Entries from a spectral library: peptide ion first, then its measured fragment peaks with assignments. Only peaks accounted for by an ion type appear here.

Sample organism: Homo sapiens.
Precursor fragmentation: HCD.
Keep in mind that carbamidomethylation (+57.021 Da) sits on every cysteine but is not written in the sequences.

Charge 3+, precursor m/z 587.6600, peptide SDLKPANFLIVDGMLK
120.081	71	immonium F
129.102	23	y1-18
130.087	4	y1-17
185.165	6	int IV-28
203.066	4	b2
213.160	3	int IV
242.186	5	y2-18
260.197	9	y2
272.124	7	int VDG
283.140	6	int PAN
304.096	8	int DGM
403.166	5	int VDGM
417.180	5	int DGML
430.209	8	int PANF
444.242	4	b4
448.260	31	y4
563.283	35	y5
662.357	94	y6
709.353	15	b7-17
726.379	42	b7
775.438	100	y7
856.419	6	b8-17
873.443	49	b8
888.521	14	y8
986.535	17	b9
Estimated confidence: 99%

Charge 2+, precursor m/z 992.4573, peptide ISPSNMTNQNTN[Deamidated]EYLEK
129.104	6	y1-18
130.087	4	y1-17
136.077	6	immonium Y
147.114	9	y1
258.148	17	y2-18
272.126	7	int SPS
276.159	16	y2
299.137	30	int PSN
570.266	21	y9^2
796.362	92	y6
883.885	40	y15-17^2
892.391	100	y15^2
897.410	27	y7
927.393	7	y16-17^2
1011.456	16	y8
1122.479	8	y9-17
1253.576	26	y10
1354.604	37	y11
1485.650	10	y12
Estimated confidence: 95%